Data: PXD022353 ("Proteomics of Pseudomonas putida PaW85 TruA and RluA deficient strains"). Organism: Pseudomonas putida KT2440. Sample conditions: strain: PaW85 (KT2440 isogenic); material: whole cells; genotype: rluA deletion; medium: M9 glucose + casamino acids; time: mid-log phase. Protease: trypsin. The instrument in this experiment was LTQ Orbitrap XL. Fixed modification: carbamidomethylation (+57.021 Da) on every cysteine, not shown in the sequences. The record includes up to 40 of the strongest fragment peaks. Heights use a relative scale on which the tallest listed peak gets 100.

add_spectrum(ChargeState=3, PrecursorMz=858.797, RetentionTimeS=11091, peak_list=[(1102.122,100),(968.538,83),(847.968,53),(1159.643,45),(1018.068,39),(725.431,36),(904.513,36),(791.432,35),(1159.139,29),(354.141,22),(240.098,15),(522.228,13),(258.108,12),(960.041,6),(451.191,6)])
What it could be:
1. EQNPAVQIIGLQPMEGSAIPGIRR (confidence 90%)
Modified residues: none
Calculated mass: 2573.3748 Da
Bonds covered: 7 of 23
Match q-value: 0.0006
Source protein: Cysteine synthase (cysM, Q88MC0)
Residues: 192-215
Species: Pseudomonas putida
Order not fixed by the main ion series: E1-Q2, P4-A5, G10-R24
Identified fragments: y15++ (791.432) | y16++ +I (847.968) | y17++ +I (904.513) | y18++ +Q (968.538) | y19++ +V (1018.068) | y21++ +PA (1102.122) | y22++ +N (1159.139) | b2 +EQ (258.108) | b2-H2O (240.098) | b3-H2O (354.141) | b4-H2O (451.191) | b5-H2O (522.228) | y22++ iso1 (1159.643)